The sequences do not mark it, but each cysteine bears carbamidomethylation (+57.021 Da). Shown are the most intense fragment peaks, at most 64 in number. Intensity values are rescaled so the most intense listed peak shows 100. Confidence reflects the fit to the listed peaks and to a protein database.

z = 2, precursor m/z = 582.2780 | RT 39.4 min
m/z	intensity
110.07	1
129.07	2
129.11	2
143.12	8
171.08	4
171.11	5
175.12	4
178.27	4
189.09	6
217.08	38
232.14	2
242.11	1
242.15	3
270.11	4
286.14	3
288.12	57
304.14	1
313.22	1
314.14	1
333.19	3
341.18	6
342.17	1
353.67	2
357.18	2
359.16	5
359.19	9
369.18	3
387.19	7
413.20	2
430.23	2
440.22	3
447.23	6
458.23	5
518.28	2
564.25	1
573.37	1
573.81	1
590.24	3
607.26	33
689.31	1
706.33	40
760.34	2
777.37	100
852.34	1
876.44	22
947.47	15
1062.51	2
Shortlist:
- TDAVAVCNTGR, probability 99%
Modified residues: only the fixed ones
Monoisotopic mass: 1162.5401 Da
Precursor mass error: +1.2 ppm
Explained intensity: 91%
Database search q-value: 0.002
Protein: Probable urease-associated protein (RHE_CH03306, Q2K516)
Residues: 43-53
Protein's organism: Rhizobium etli
Precursor neutral mass: 1162.541 Da
Stretches of unproven order: none
Fragment matches: 143.12 is internal AV-CO, 171.11 is internal AV, 175.12 is y1, 189.09 is a2, 217.08 is b2, 232.14 is y2, 242.15 is internal AVA, 270.11 is b3-H2O, 286.14 is internal DAV, 288.12 is b3, 304.14 is y5 2+, 333.19 is y3, 353.67 is y6 2+, 357.18 is internal DAVA, 359.19 is a4, 369.18 is b4-H2O, 387.19 is b4, 430.23 is a5, 440.22 is b5-H2O, 447.23 is y4, 458.23 is b5, 590.24 is y5-NH3, 607.26 is y5, 689.31 is y6-NH3, 706.33 is y6, 760.34 is y7-NH3, 777.37 is y7, 876.44 is y8, 947.47 is y9, 1062.51 is y10

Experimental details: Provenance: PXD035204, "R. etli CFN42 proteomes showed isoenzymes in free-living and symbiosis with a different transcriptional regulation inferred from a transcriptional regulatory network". The origin of the sample is Rhizobium etli CFN 42. The sample: strain: CFN42; material: free-living cells; setting: free-living culture; time: 6 h growth; medium: minimal medium with ammonium chloride and succinate. Protease for the digest: trypsin. Mass spectrometer: LTQ. Fragmentation method: HCD.